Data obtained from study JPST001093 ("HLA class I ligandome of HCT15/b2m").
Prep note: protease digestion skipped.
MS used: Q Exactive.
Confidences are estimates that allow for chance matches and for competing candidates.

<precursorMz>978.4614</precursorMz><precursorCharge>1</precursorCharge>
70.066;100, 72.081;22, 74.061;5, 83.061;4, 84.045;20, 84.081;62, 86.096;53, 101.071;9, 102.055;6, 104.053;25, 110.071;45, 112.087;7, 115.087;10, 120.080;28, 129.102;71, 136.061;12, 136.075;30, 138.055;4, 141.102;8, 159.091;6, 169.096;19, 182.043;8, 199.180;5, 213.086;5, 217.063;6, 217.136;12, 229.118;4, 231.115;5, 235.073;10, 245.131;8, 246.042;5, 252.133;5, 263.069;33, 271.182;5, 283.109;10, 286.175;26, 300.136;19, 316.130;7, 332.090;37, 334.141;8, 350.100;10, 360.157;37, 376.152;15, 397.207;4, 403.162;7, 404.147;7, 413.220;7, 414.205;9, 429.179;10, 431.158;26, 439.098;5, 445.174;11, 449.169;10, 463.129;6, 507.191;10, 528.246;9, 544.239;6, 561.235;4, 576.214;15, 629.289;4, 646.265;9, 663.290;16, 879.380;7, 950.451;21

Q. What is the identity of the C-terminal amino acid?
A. V, that is, valine.

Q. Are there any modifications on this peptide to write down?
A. Yes - oxidation on M4.

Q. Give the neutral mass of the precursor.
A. 977.454 Da, calculated as (m/z − 1.00728) × 1.

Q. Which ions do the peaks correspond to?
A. 70.066 (imm(P)); 72.081 (imm(V)); 86.096 (imm(L/I)); 104.053 (imm(M)); 217.136 (a2); 245.131 (b2); 286.175 (y3); 316.130 (int(M[+15.9949]SV-18)); 332.090 (int(DM[+15.9949]S-18)); 334.141 (int(M[+15.9949]SV)); 350.100 (int(DM[+15.9949]S)); 360.157 (b3); 376.152 (int(LDM[+15.9949])); 449.169 (int(DM[+15.9949]SV)); 507.191 (b4); 576.214 (b5-18)

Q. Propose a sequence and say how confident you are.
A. MLDM[+15.9949]SVPAV - probable, 95%

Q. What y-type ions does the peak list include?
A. y3.

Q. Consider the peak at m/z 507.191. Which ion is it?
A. The m/z 507.191 peak is b4, meaning the first 4 residues (MLDM), charge 1+.